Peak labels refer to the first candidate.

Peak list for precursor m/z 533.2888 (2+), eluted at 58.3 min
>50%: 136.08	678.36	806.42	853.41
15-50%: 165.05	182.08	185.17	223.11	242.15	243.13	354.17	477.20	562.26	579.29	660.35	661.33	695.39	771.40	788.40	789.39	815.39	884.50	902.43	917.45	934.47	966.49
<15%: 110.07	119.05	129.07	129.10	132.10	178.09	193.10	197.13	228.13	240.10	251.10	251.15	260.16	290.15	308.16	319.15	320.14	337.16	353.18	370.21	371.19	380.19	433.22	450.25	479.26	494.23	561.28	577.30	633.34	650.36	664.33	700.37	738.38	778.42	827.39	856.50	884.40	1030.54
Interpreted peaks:
y1 +L: 132.10
y2 +Q: 260.16
b3 +QAH: 337.16
b4 +L: 450.25
b5 +E: 579.29
b5^2: 290.15
b6 +V: 678.36
b7 +Q: 806.42
b8 +Q: 934.47
y2-18: 242.15
y2-17: 243.13
y3-18: 370.21
y3-17: 371.19
b3-18: 319.15
b3-17: 320.14
b4-17: 433.22
b5-18: 561.28
b5-17: 562.26
b6-18: 660.35
b6-17: 661.33
b7-18: 788.40
b7-17: 789.39
b8-17: 917.45
a6: 650.36
a7: 778.42
VQ internal: 228.13
HL internal: 251.15
HLE internal: 380.19
HLEV internal: 479.26
imm H: 110.07
Peptide: QAHLEVQQL
Confidence in the match: 0.99
PTMs: none
Chemical formula: C46H76N14O15
Calculated mass: 1064.5615 Da
Intensity explained: 51%
Backbone bonds with an ion: 6 of 8
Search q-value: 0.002
Taxon: Homo sapiens
Neutral mass: 1064.563 Da
Residues whose order the peaks leave open: Q1-H3
Probably mixed in: YSDKYGLGY (2+, m/z 533.25): y1 182.08, b2 251.10, b4 494.23, y6 700.37, y7 815.39, b7 827.39, y8 902.43

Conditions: Species sampled: Homo sapiens. Recorded for this sample: material: primary tumor tissue (rectum); clinical group: rectum adenocarcinoma; extract: HLA class I peptides (W6/32 immunoprecipitation). The spectra come from peptides that were not subjected to protease digestion. Instrument: Orbitrap Ascend.